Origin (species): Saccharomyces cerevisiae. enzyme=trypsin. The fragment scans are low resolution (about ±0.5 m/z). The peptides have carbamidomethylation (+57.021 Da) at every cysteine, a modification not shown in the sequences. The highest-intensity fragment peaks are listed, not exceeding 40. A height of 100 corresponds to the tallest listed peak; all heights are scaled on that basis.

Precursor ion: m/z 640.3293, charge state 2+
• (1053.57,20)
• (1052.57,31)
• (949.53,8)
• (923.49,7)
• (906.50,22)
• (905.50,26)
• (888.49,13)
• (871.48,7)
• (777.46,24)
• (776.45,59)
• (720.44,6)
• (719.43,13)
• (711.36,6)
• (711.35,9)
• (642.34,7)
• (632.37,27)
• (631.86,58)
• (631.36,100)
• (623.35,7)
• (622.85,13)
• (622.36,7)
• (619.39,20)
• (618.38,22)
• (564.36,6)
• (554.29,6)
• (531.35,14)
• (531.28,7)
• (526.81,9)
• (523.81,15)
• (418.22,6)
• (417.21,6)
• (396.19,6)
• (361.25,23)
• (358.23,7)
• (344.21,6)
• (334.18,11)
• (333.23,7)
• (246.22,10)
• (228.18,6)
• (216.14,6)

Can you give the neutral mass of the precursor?
1278.644 Da, i.e. (m/z − 1.00728) × 2.

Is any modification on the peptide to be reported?
None.

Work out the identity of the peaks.
246.22	y2
344.21	y3-NH3
358.23	b3-NH3
361.25	y3
526.81	y10²⁺
531.35	y5
618.38	y6
631.36	p-H2O²⁺
719.43	y7
720.44	y7 13C
776.45	y8
777.46	y8 13C
888.49	y9-NH3
905.50	y9
1052.57	y10
1053.57	y10 13C

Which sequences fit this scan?
QVFEGTSGIDVK - 99%

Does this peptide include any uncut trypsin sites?
The peptide contains none.

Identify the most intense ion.
m/z 631.36 represents p-H2O²⁺, namely the whole peptide after loss of water.